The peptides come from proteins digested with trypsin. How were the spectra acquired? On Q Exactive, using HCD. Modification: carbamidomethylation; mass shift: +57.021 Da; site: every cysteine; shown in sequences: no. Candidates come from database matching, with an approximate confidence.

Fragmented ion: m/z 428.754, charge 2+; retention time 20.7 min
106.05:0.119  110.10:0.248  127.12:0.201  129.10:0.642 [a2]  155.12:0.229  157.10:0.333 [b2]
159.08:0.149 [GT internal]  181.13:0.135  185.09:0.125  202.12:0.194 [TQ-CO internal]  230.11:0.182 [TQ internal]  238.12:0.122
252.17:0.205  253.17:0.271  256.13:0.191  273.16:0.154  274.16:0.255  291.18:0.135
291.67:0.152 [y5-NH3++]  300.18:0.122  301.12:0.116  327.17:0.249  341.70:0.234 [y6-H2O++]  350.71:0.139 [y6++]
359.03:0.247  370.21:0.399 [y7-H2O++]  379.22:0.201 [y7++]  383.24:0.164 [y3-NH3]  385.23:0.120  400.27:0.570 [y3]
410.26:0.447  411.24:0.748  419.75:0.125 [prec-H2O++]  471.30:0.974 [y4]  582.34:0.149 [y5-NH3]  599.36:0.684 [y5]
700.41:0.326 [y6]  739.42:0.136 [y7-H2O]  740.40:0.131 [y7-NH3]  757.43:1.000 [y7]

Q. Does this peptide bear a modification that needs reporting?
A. No, nothing to report.

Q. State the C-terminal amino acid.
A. Lysine (K)

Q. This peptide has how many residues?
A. Length: 8 residues.

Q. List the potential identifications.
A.
  VGTQAPRK 99%

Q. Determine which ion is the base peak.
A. The m/z 757.43 peak is y7, meaning the last 7 residues (GTQAPRK), charge 1+.

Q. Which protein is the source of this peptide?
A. Treacle protein (TCOF1, Q13428), residues 661 to 668.